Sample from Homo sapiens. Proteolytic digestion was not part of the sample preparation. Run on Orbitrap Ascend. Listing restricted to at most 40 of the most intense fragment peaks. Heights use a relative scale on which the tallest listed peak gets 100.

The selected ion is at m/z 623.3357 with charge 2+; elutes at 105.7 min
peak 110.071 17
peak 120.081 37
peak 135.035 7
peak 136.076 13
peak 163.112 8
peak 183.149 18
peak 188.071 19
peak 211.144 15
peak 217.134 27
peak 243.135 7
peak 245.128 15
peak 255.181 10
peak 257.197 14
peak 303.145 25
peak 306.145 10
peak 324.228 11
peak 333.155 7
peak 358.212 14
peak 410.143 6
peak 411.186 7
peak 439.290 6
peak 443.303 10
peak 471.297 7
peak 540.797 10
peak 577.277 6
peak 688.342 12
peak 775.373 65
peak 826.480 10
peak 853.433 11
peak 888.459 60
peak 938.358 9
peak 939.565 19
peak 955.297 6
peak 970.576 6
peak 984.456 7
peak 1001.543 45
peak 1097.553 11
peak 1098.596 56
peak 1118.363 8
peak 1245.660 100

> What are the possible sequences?
1. FPLLSSAQVHF (confident)

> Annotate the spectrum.
prec (1245.660); y7 (775.373); y8 (888.459); y10 (1098.596); y9 (1001.543); Imm-F (120.081); a2 (217.134); y2 (303.145); internal PL-CO (183.149); Imm-H (110.071); b2 (245.128); internal PL (211.144); b3 (358.212); y6 (688.342); internal PLL (324.228); b10++ (540.797); a4 (443.303); b4 (471.297)